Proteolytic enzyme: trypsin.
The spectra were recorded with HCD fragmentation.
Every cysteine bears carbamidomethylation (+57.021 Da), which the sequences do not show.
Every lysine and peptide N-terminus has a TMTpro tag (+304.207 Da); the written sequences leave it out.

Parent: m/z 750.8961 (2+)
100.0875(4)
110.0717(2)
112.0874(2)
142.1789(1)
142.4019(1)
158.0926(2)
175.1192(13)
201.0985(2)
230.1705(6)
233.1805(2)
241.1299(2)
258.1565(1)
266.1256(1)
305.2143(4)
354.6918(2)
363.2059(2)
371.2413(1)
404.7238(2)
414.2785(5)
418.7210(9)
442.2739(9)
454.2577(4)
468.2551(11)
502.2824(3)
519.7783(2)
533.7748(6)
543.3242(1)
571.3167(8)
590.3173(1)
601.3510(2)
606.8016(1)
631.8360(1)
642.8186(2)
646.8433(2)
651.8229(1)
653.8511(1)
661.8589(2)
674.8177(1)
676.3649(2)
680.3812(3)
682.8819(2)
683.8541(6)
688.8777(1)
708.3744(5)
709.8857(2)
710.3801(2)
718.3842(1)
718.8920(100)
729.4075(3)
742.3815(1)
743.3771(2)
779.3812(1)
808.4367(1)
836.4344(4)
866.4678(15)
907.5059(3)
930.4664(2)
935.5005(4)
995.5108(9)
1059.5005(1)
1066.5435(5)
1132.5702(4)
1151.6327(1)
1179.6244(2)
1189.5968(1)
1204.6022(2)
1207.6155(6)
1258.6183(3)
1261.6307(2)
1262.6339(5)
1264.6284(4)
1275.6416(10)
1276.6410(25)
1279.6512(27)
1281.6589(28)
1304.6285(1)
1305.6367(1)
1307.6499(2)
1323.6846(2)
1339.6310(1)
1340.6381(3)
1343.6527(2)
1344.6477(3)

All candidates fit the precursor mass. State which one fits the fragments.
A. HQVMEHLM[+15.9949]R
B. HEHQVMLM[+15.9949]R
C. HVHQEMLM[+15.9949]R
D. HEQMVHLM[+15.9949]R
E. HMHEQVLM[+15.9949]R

B, namely HEHQVMLM[+15.9949]R. The b and y ion matches total 7 for A, 14 for B, 9 for C, 9 for D and 8 for E.

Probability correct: 90%
Annotation: {"parent-CH4SO++": 718.8920, "y7-CH4SO+": 866.4678, "y1+": 175.1192, "b5++": 468.2551, "y8-CH4SO+": 995.5108, "b1+": 442.2739, "b4++": 418.7210, "b2+": 571.3167, "b6++": 533.7748, "a1+": 414.2785, "b3+": 708.3744, "b6+": 1066.5435, "whole tag": 305.2143, "b5+": 935.5005, "b4+": 836.4344, "y6-CH4SO+": 729.4075, "y4-CH4SO+": 502.2824, "a5+": 907.5059, "a3+": 680.3812, "imm. R-NH3": 112.0874, "imm. H": 110.0717, "y5-CH4SO+": 601.3510, "b7+": 1179.6244, "y1-NH3+": 158.0926, "y7+": 930.4664, "y2-CH4SO+": 258.1565, "y3-CH4SO+": 371.2413, "b7++": 590.3173, "a2+": 543.3242, "a4+": 808.4367, "a7+": 1151.6327, "parent-NH3++": 742.3815, "y8+": 1059.5005}